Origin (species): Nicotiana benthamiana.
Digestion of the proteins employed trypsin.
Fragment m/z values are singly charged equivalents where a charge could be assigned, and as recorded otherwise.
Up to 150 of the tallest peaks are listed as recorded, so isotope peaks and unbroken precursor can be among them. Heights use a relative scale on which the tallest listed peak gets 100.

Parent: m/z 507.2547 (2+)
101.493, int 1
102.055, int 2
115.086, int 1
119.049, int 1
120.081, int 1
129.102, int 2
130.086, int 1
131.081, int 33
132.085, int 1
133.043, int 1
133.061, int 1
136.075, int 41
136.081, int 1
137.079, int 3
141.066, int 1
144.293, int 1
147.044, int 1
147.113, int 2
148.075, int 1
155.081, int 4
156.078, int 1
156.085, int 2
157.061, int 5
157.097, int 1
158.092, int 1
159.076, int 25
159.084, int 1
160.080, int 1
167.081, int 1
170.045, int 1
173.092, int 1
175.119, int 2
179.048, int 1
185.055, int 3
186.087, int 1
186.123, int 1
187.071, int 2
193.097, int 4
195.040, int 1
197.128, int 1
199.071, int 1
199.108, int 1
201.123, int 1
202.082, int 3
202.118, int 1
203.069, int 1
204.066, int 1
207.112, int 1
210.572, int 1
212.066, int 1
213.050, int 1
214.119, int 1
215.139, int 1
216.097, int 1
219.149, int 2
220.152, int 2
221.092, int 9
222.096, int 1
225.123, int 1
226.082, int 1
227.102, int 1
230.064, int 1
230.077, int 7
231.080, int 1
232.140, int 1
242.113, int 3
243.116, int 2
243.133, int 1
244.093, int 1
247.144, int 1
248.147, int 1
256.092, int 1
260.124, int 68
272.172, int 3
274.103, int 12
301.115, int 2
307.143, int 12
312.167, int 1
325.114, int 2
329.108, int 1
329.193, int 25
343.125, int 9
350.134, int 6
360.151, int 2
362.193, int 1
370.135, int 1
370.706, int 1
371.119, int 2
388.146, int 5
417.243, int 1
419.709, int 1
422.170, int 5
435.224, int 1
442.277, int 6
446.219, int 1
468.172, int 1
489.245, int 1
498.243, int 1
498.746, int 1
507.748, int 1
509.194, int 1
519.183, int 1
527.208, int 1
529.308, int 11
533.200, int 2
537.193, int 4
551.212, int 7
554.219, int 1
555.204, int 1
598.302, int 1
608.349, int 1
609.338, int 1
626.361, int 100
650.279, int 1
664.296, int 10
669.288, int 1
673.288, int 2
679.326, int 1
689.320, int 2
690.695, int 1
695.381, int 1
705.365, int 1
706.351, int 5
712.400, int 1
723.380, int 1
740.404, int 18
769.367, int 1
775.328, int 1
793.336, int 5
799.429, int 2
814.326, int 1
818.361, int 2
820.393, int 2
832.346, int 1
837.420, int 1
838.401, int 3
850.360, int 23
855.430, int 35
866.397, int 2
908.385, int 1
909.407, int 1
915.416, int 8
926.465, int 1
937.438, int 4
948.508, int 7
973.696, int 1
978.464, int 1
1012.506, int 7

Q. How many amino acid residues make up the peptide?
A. It has 10 residues.

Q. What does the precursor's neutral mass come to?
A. 1012.495 Da, calculated as (m/z − 1.00728) × 2.

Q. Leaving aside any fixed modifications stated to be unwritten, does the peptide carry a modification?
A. No, nothing to report.

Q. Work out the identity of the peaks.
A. y1 +R (175.12), y2 +P (272.17), y3 +G (329.19), y4 +I (442.28), y5 +S (529.31), y6 +P (626.36), y7 +N (740.40), y7^2+ (370.71), y8 +D (855.43), y9 +A (926.47), b2 +SA (159.08), b3 +D (274.10), b4 +N (388.15), y1-17 (158.09), y3-17 (312.17), y6-18 (608.35), y6-17 (609.34), y7-17 (723.38), y7-17^2+ (362.19), y8-18 (837.42), y8-17 (838.40), y8-17^2+ (419.71), b2-18 (141.07), b3-18 (256.09), b4-18 (370.14), b4-17 (371.12), b5-17 (468.17), b6-18 (554.22), b6-17 (555.20), a2 (131.08), a4 (360.15), parent-18^2+ (498.24), internal GP (155.08), internal AD (187.07), internal SI (201.12), internal DN-28 (202.08), internal DN (230.08), internal ADN (301.12), a2 13C (132.09), b2 13C (160.08), internal DN 13C (231.08), parent-18^2+ 13C (498.75)

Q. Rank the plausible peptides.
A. SADNPSIGPR
Conf.: 99%

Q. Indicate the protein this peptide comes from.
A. WD-40 repeat-containing protein MSI4-like (LOC104249793, A0A1U7YKH2, Nicotiana sylvestris), residues 256 to 265; the same sequence is also encoded elsewhere (other genes: 2).

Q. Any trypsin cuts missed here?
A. No site was missed.